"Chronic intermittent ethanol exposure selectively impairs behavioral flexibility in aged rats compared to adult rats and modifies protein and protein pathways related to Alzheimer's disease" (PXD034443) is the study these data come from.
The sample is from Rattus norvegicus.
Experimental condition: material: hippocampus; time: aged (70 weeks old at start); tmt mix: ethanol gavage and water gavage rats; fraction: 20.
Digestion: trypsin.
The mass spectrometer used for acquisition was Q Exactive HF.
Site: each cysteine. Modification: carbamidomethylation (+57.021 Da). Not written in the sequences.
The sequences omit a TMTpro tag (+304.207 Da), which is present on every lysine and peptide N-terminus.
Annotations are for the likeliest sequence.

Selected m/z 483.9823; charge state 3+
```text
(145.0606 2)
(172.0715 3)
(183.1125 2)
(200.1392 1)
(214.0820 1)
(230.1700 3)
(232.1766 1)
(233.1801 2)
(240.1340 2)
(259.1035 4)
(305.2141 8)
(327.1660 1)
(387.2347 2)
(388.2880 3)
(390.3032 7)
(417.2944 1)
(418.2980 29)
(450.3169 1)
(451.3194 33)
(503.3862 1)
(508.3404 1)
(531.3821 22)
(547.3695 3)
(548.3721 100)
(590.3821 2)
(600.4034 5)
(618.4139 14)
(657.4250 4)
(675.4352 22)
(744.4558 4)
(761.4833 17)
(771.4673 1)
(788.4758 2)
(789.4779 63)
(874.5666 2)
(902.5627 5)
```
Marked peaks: y2 at 548.3721, b5 at 789.4779, y1 at 451.3194, b1 at 418.2980, b4 at 675.4352, b2 at 531.3821, a5 at 761.4833, b3 at 618.4139, tag ion at 305.2141, a1 at 390.3032, b3-H2O at 600.4034, b6 at 902.5627, b4-H2O at 657.4250, int(SGN) at 259.1035, int(GN) at 172.0715, int(SG) at 145.0606, a6 at 874.5666, b5-H2O at 771.4673, a2 at 503.3862
Matches:
  ILSGNLPK | firm, 99%
Chemical formula: C54[13C]14H118N12[15N]4O17; Intensity explained: 91%; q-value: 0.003; Order taken from the database: none